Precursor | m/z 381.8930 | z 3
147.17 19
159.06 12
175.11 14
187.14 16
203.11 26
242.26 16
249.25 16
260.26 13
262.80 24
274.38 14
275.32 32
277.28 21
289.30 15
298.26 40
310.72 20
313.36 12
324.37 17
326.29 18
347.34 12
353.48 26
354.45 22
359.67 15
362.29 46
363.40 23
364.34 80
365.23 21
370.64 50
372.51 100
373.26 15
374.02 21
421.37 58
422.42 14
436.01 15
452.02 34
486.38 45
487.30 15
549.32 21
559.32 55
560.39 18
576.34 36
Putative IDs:
#1 KLPANAQFVR: very strong, 99%
Mods: none
Formula: C52H86N16O13
Calculated mass: 1142.6560 Da
Matched intensity: 32%
Bond coverage: 6 of 9
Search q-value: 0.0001
Order not fixed by the main ion series: K1-L2, P3-N5
Assigned peaks: y1 = 175.11 | b2 = 242.26 | b5(2+) = 262.80 | y2 = 274.38 | y4(2+) = 275.32 | b6(2+) = 298.26 | y5(2+) = 310.72 | b7(2+) = 362.29 | y3 = 421.37 | y3 M+1 = 422.42 | b8(2+) = 436.01 | y8(2+) = 452.02 | y4 = 549.32

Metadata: The study covers Bathymodiolus thermophilus and Bathymodiolus azoricus. Experimental condition: material: gill tissue. The digest was prepared with trypsin. Expect fragment mass errors of up to 0.5 m/z.